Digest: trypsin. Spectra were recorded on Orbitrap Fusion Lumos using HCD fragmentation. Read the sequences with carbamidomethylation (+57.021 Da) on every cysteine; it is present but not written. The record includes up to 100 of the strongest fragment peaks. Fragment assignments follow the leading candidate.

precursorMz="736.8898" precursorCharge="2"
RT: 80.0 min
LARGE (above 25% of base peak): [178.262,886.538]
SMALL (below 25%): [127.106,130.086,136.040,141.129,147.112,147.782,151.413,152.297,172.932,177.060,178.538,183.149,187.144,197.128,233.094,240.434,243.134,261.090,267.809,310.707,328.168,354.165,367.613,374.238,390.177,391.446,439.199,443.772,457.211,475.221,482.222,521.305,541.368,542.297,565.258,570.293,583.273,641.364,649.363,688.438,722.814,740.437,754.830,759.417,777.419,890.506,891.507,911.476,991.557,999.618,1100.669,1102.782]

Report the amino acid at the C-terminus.
K, that is, lysine.

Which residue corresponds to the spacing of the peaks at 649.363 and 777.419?
The observed gap, 128.056, agrees with the residue mass of glutamine (Q), 128.059.

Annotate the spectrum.
- 147.112: y1 +K
- 374.238: y3 +NI
- 521.305: y4 +F
- 649.363: y5 +Q
- 777.419: y6 +Q
- 890.506: y7 +L
- 991.557: y8 +T
- 354.165: b3 +[Gln->pyro-Glu]-QLE
- 482.222: b4 +Q
- 583.273: b5 +T
- 130.086: y1-NH3
- 565.258: b5-H2O
- 197.128: a2
- 891.507: y7 13C

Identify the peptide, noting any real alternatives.
1) [Gln->pyro-Glu]-QLEQTLQQFNIK (prob. 0.99)
Likely also present: EMLTLPTFPVVVK [z=2] - b2 261.090, b4 475.221, y5 541.368, y6 688.438, y8 886.538, y9 999.618, y10 1100.669